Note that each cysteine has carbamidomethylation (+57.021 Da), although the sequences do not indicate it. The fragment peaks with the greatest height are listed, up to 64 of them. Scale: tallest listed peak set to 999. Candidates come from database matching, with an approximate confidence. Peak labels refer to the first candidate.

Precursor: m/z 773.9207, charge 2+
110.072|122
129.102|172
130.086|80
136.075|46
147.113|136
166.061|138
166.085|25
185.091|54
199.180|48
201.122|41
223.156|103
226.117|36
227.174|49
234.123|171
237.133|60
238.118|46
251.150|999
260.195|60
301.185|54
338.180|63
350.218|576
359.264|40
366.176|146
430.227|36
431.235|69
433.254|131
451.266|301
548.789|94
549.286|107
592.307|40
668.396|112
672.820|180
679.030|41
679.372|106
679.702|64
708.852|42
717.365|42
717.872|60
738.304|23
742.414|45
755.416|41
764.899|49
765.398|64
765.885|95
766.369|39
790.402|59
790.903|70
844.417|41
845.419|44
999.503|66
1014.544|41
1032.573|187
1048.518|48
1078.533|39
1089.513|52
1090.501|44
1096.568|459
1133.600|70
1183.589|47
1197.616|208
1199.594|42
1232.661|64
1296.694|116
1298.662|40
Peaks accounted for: 147.11 -> y1 +K, 260.20 -> y2 +L, 359.26 -> y3 +V, 668.40 -> y6 +PPD, 1096.57 -> y10, 548.79 -> y10++, 1197.62 -> y11 +T, 1296.69 -> y12 +V, 251.15 -> b2 +LH, 350.22 -> b3 +V, 451.27 -> b4 +T, 129.10 -> y1-H2O, 130.09 -> y1-NH3, 1032.57 -> y10-CH4SO, 433.25 -> b4-H2O, 223.16 -> a2, 765.40 -> precursor-NH3++, 185.09 -> int SP, 201.12 -> int VT, 237.13 -> int HV, 338.18 -> int HVT, 110.07 -> Imm-H, 549.29 -> y10++ isotope
Hits: {"LHVTPPM[Oxidation]SPPDVLK": 0.99}
Modifications: oxidation on M7
Elemental formula: C70H115N17O20S
Monoisotopic mass: 1545.8225 Da
Mass error: +2.8 ppm
Matched intensity: 63%
Bonds covered: 7 of 13
Species: Homo sapiens

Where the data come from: In terms of species, the sample is from Homo sapiens. Conditions of this sample: material: colorectal tissue, microdissected cells (FFPE); clinical group: adenoma. Fragmentation was done with HCD.